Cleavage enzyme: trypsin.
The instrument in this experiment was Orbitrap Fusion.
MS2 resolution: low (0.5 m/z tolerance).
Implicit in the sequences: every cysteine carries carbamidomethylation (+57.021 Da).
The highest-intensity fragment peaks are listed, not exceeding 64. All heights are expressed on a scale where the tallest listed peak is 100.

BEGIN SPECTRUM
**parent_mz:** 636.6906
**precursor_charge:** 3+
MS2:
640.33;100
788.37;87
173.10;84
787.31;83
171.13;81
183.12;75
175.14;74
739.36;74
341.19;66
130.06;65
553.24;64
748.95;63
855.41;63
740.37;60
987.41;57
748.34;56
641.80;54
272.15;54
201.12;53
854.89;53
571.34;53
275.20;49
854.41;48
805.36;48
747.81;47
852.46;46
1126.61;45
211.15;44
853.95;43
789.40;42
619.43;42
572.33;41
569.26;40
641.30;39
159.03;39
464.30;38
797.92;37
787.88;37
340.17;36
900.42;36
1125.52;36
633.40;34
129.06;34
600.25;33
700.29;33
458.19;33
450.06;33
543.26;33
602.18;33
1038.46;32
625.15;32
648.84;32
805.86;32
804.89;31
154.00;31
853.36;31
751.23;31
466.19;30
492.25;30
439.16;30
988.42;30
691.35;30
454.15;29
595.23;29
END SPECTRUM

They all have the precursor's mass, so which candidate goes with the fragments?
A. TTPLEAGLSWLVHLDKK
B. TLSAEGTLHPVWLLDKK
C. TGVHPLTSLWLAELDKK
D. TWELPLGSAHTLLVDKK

Result: A, TTPLEAGLSWLVHLDKK. How many b and y ions does each candidate match? 11 for A, 2 for B, 5 for C and 4 for D.

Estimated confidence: very strong, 99%
Peak labels: 159.03 immonium W; 175.14 a2; 272.15 a3; 275.20 y2; 595.23 b6-H2O; 640.33 y5; 641.30 y5 isotope; 648.84 y11++; 739.36 y6; 748.34 y13++; 805.36 y14++; 852.46 y7; 853.36 y7 isotope; 853.95 y15++; 1038.46 y8; 1125.52 y9